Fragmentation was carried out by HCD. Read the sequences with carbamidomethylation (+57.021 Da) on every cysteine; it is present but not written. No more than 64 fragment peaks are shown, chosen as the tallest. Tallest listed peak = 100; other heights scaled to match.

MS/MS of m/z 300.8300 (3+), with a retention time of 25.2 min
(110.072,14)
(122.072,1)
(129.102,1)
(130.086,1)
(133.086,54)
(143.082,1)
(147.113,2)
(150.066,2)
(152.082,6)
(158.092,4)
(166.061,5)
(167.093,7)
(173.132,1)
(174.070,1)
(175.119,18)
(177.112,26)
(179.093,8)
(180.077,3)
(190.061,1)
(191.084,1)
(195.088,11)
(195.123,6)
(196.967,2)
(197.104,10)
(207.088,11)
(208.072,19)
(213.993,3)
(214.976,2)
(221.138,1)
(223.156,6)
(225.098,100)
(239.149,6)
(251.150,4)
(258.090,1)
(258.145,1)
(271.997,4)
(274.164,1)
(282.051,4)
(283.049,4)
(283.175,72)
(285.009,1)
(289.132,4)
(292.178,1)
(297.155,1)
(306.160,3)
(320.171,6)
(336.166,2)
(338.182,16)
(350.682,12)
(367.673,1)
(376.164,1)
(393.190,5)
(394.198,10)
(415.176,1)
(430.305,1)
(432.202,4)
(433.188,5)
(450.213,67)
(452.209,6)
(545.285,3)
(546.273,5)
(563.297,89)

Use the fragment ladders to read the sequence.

A neutral mass of 899.468 Da follows from the precursor at m/z 300.8300 with charge 3+.

y ladder as read from the C-terminus, with water plus a proton (19.018) as the base:
y1 175.119: +156.101 = R
y2 306.160: +131.041 = M
y3 393.190: +87.030 = S
y4 450.213: +57.023 = G
y5 563.297: +113.084 = L/I
From: last y ion; to: whole peptide (MH+); difference: 337.18 = a stretch of undetermined residues

Result: [337.18]LGSMR, incomplete where a mass is shown. Each L may be isoleucine.

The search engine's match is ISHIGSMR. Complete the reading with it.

ISH weighs 337.175, for the gap of 337.18.
The peptide's calculated mass is 899.465 Da.

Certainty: firm
Ion assignments:
175.119 y1
306.160 y2
393.190 y3
450.213 y4
563.297 y5
350.682 y6 2+
394.198 y7 2+
338.182 b3
158.092 y1-NH3
289.132 y2-NH3
376.164 y3-NH3
432.202 y4-H2O
433.188 y4-NH3
545.285 y5-H2O
546.273 y5-NH3
320.171 b3-H2O
258.145 internal-IGS
110.072 Imm-H